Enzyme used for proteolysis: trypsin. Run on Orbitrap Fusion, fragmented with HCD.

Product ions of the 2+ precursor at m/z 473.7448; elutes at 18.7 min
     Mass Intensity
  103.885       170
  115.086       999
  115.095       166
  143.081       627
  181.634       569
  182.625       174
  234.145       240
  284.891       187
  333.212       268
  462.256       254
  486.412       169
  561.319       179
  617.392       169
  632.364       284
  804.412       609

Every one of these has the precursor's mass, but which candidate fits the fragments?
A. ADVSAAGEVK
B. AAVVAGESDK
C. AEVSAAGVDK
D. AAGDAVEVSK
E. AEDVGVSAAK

Final answer: D, AAGDAVEVSK. Matched b and y ions per candidate: 0 for A, 2 for B, 0 for C, 7 for D and 0 for E.

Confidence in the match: high, 99%
Marked peaks: 115.086 is a2, 143.081 is b2, 234.145 is y2, 333.212 is y3, 462.256 is y4, 561.319 is y5, 632.364 is y6, 804.412 is y8